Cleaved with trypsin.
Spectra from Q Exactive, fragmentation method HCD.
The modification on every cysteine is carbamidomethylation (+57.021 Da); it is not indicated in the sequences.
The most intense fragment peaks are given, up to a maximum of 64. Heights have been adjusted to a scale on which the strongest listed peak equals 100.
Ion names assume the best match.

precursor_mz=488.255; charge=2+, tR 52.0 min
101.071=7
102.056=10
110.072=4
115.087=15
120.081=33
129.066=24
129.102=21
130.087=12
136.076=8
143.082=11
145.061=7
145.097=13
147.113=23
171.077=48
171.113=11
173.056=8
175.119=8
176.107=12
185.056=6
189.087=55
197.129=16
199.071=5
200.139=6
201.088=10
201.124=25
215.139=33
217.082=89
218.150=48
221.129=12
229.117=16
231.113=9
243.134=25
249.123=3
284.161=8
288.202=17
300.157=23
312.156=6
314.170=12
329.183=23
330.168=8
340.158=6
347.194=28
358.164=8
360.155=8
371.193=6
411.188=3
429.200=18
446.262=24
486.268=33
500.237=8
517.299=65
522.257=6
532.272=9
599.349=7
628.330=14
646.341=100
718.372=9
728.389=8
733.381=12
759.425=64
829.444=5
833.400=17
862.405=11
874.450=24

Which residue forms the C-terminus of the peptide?
K (lysine).

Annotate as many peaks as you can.
147.113 = y1; 218.150 = y2; 347.194 = y3; 446.262 = y4; 517.299 = y5; 646.341 = y6; 759.425 = y7; 874.450 = y8; 217.082 = b2; 330.168 = b3; 129.102 = y1-H2O; 130.087 = y1-NH3; 200.139 = y2-H2O; 201.124 = y2-NH3; 329.183 = y3-H2O; 628.330 = y6-H2O; 199.071 = b2-H2O; 312.156 = b3-H2O; 189.087 = a2; 171.113 = int. AV; 201.088 = int. EA; 215.139 = int. IE-CO; 229.117 = int. DI; 243.134 = int. IE; 300.157 = int. EAV; 314.170 = int. IEA; 358.164 = int. DIE; 371.193 = int. AVEA; 429.200 = int. DIEA; 102.056 = Imm-E

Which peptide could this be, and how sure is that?
TDIEAVEAK
Conf.: 99%

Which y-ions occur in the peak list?
y1, y2, y3, y4, y5, y6, y7 and y8.

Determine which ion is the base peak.
At m/z 646.341 the ion is y6, which denotes the last 6 residues (EAVEAK), charge 1+.

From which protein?
O-phosphoseryl-tRNA(Sec) selenium transferase (SEPSECS, A0A8V0Y855, Gallus gallus), residues 207 to 215; number of other genes with the same peptide: 1.

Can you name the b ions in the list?
b2 and b3.